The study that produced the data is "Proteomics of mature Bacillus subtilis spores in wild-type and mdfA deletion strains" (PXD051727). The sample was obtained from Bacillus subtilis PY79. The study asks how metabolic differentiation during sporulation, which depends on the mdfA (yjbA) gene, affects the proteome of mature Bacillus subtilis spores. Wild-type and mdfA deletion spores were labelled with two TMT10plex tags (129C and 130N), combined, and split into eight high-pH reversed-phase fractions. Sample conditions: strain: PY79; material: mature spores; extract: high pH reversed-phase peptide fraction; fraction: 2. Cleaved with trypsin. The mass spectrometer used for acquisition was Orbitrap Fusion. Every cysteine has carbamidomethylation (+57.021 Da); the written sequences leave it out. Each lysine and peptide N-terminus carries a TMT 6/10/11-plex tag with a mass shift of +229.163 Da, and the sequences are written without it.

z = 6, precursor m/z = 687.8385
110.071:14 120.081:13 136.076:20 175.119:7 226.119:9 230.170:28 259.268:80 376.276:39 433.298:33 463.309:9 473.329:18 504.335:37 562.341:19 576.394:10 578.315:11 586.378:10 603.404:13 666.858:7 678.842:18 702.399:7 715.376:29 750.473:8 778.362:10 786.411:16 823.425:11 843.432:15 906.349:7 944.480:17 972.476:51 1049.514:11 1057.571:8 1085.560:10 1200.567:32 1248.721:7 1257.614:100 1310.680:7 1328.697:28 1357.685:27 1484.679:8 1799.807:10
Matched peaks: 376.276 -> y1 +K, 433.298 -> y2 +G, 504.335 -> y3 +A, 603.404 -> y4 +V, 750.473 -> y5 +F, 578.315 -> b3 +GQY, 715.376 -> b4 +H, 786.411 -> b5 +A, 843.432 -> b6 +G, 972.476 -> b7 +E, 1085.560 -> b8 +I, 1257.614 -> b10 +DG, 678.842 -> b11++ +V, 586.378 -> y4-NH3, 944.480 -> a7, 1057.571 -> a8, 110.071 -> Imm-H, 120.081 -> Imm-F, 136.076 -> Imm-Y, 230.170 -> tag ion
Putative IDs:
* GQYHAGEIDGVPVPAYTDEDNVAPDSNTETFVAGK | probable, 90%
Modifications: only the fixed ones
Molecular formula: C175[13C]8H275N43[15N]2O63
Precursor mass error: -0.8 ppm
Explained intensity: 60%
Bonds covered: 13 of 34
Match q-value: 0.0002
Protein: Glucose-6-phosphate 1-dehydrogenase (zwf, P54547)
Location: 288-322
Taxon: Bacillus subtilis
Measured neutral mass: 4120.987 Da
Residues the ladder does not order: G1-Y3, D9-G10, P12-T30